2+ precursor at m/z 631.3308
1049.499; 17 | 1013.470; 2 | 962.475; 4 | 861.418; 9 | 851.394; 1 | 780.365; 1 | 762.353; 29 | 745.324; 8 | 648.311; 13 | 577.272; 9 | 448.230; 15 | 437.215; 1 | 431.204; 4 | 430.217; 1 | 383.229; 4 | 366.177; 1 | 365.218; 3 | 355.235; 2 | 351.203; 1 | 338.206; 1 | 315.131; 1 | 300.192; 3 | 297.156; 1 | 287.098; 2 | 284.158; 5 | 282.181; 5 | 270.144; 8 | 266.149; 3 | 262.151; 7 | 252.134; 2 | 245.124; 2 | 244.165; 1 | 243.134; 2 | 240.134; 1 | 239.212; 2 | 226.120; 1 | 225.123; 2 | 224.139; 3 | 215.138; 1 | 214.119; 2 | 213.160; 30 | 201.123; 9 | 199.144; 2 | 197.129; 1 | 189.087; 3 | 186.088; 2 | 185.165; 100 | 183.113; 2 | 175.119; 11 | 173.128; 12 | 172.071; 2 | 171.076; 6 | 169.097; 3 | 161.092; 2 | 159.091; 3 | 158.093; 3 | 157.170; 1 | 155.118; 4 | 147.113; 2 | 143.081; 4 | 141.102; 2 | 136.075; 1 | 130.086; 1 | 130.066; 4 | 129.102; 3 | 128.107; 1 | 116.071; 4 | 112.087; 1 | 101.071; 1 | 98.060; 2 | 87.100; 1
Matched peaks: y1 at 175.119 | y2 at 262.151 | y3 at 448.230 | y4 at 577.272 | y5 at 648.311 | y6 at 762.353 | y7 at 861.418 | y8 at 962.475 | y9 at 1049.499 | b2 at 213.160 | b3 at 300.192 | y1-17 at 158.093 | y2-17 at 245.124 | y3-18 at 430.217 | y3-17 at 431.204 | y6-17 at 745.324 | b3-18 at 282.181 | b4-18 at 383.229 | a2 at 185.165 | int(ST-28) at 161.092 | int(ST-18) at 171.076 | int(LS-28) at 173.128 | int(LS-18) at 183.113 | int(NA) at 186.088 | int(ST) at 189.087 | int(LS) at 201.123 | int(VN) at 214.119 | int(NAE) at 315.131 | imm. R-17 at 112.087 | imm. W at 159.091
Likeliest peptide: VLSTVNAEWSR
Match probability: 99%
Close rivals: none in contention
Formula: C55H88N16O18 | Calculated mass: 1260.6463 Da | Protein: Pseudouridine synthase (BG04_1177, A0A0B6AFP0) | Protein's organism: Priestia megaterium | Order not fixed by the main ion series: V1-L2

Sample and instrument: Organism: Priestia megaterium NBRC 15308 = ATCC 14581. Conditions of this sample: strain: NBRC 15308 (ATCC 14581). Digest: trypsin. Mass spectrometer: Q Exactive.